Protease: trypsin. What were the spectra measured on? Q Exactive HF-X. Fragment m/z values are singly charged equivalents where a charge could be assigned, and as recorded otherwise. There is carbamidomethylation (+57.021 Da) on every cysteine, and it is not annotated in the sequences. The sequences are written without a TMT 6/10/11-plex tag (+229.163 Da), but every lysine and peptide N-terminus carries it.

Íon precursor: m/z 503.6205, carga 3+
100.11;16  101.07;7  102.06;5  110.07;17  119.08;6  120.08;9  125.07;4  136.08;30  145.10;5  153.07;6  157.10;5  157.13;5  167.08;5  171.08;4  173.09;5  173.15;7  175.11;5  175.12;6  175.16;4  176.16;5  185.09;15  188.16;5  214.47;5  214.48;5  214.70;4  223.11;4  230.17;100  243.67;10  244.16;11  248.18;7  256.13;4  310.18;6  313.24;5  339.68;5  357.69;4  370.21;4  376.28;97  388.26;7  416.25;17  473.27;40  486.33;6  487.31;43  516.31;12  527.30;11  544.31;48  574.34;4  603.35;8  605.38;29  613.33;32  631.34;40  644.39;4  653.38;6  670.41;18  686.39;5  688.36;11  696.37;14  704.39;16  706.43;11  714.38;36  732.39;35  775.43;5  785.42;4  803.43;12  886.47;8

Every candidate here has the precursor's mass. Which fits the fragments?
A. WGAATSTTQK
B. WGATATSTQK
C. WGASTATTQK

Option C.

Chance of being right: 99%
Fragment assignments:
intact tag	230.17
y1	376.28
b3	544.31
y2-NH3	487.31
b4	631.34
b2	473.27
b5-H2O	714.38
b5	732.39
b4-H2O	613.33
y3	605.38
b1	416.25
a5	704.39
b6	803.43
a3	516.31
y4	706.43
y2-NH3^2+	244.16
b7-H2O	886.47
a4	603.35
a1	388.26
immonium Q	101.07
y2-H2O	486.33
a6	775.43
TA-CO internal	145.10
TA internal	173.09
b6-H2O	785.42